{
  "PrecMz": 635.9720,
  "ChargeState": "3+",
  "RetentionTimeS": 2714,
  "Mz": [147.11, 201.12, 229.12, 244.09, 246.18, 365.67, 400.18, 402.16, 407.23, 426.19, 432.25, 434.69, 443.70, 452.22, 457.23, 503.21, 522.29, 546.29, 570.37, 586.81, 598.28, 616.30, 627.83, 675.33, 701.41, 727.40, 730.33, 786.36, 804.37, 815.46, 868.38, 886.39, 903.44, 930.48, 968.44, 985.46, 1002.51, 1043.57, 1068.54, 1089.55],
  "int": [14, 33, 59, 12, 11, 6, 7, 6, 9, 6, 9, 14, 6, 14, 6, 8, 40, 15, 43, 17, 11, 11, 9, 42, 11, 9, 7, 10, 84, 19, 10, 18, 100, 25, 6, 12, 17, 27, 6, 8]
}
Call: ASQDTINSSVVEENGEVK
Est. probability: 99%
Alternative assignments: -
Chemical formula: C77H128N22O34
Precursor mass error: -1.1 ppm
Matched intensity: 54%
Bonds covered: 13 of 17
Measured neutral mass: 1904.894 Da
Residues whose order the peaks leave open: A1-D4, G15-E16
Fragment annotation:
y1	147.11
internal-QD	244.09
y2	246.18
internal-NGEV	400.18
b4	402.16
y4	432.25
y8 2+	452.22
b5	503.21
y5	546.29
b6-H2O	598.28
b6	616.30
y6	675.33
b7	730.33
y7-H2O	786.36
y7	804.37
b9-H2O	886.39
y8	903.44
b10-H2O	985.46
y9	1002.51
y10	1089.55
Likely co-fragmented peptide: VELDNMPLRGK (2+), giving b2 229.12, b4 457.23, y5 570.37, y6 701.41, y7 815.46, y8 930.48, y9 1043.57

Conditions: The sample comes from Homo sapiens. Sample conditions: strain: U2OS; treatment: hydroxyurea; time: 24 h; extract: His10-SUMO-2 conjugate purification (denaturing). The digestion used trypsin. The peptide ions were fragmented by HCD.